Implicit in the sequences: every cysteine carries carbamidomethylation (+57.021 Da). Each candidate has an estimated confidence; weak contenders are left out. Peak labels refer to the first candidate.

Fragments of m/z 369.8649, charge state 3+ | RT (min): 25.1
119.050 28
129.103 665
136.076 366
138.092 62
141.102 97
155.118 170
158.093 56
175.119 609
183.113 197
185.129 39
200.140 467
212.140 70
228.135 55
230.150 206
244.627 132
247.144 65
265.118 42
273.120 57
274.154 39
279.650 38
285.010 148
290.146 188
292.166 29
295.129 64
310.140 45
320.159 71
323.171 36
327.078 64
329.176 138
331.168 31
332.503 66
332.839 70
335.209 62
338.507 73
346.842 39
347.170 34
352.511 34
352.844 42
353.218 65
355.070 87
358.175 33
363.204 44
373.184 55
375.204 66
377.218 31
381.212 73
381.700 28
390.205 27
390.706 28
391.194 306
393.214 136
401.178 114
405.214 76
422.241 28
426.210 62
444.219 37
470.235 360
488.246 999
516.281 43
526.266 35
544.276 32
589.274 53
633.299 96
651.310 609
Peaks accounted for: 175.12 = y1 +R; 290.15 = y2 +D; 391.19 = y3 +T; 488.25 = y4 +P; 244.63 = y4²⁺; 651.31 = y5 +Y; 390.21 = y6²⁺ +K; 228.14 = b2 +NL; 158.09 = y1-NH3; 273.12 = y2-NH3; 373.18 = y3-H2O; 470.24 = y4-H2O; 633.30 = y5-H2O; 200.14 = a2; 212.14 = int(TK-H2O); 230.15 = int(TK); 292.17 = int(KY); 375.20 = int(TKY-H2O); 393.21 = int(TKY); 136.08 = imm(Y)
Peptide call: NLTKYPTDR
P(correct): 99%
Chemical formula: C48H78N14O16
Backbone bonds with an ion: 7 of 8
Organism: Homo sapiens
Observed mass: 1106.573 Da
Residues the ladder does not order: N1-L2

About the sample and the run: The sample material stems from Homo sapiens. Digested with trypsin. Fragmentation = HCD.